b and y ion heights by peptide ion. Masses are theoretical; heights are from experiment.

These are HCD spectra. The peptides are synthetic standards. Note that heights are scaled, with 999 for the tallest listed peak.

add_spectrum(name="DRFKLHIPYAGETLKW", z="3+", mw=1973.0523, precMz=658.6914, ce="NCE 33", MZ=np.array([205.097,272.135,333.192,399.224,446.276,455.767,504.293,532.774,547.324,585.825,589.316,621.343,649.854,657.846,660.383,714.375,733.388,764.899,797.442,804.425,821.441,910.526,967.488,1064.541]), relInt=np.array([180,40,250,839,30,999,20,180,60,30,20,40,30,20,50,140,60,120,150,70,60,210,40,220]), ann=["y(1)","b(2)","y(2)","b(6)++","y(3)","b(7)++","b(8)++","y(9)++","y(4)","b(9)++","y(10)++","b(10)++","b(11)++","y(11)++","b(5)","b(12)++","y(6)","b(13)++","b(6)","y(7)","b(14)++","b(7)","y(8)","y(9)"])

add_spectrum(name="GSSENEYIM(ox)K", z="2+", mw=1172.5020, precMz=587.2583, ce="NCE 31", MZ=np.array([145.061,147.113,232.093,294.148,361.135,407.232,515.232,570.296,604.221,699.338,813.381,942.424,1029.456]), relInt=np.array([230,749,40,899,50,450,140,649,40,490,999,310,370]), ann=["b(2)","y(1)","b(3)","y(2)","b(4)","y(3)","y(8)++","y(4)","b(6)","y(5)","y(6)","y(7)","y(8)"])

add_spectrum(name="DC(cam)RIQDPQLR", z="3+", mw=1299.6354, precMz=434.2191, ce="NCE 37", MZ=np.array([175.119,216.587,257.161,276.065,288.203,416.262,432.166,513.314,545.250,628.341,673.309,756.400,788.336]), relInt=np.array([270,40,120,50,170,210,360,999,90,40,120,20,70]), ann=["y(1)","b(3)++","y(4)++","b(2)","y(2)","y(3)","b(3)","y(4)","b(4)","y(5)","b(5)","y(6)","b(6)"])

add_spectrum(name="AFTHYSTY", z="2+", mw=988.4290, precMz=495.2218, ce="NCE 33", MZ=np.array([182.081,219.113,283.129,320.160,370.161,457.219,533.224,620.283,670.283,707.315,771.331,808.362,918.399]), relInt=np.array([999,110,220,20,50,250,30,260,30,150,100,60,20]), ann=["y(1)","b(2)","y(2)","b(3)","y(3)","b(4)","y(4)","b(5)","y(5)","b(6)","y(6)","b(7)","y(7)"])

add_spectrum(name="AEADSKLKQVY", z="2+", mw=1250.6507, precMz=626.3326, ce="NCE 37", MZ=np.array([182.081,201.087,272.124,281.150,387.151,409.208,433.261,474.183,486.261,490.774,526.293,535.796,537.303,602.278,650.387,715.362,778.482,843.457,865.514,971.516,980.541,1051.578]), relInt=np.array([380,999,80,140,70,40,30,70,60,20,30,20,150,50,60,150,30,80,70,70,40,60]), ann=["y(1)","b(2)","b(3)","y(2)","b(4)","y(3)","y(7)++","b(5)","b(9)++","y(8)++","y(9)++","b(10)++","y(4)","b(6)","y(5)","b(7)","y(6)","b(8)","y(7)","b(9)","y(8)","y(9)"])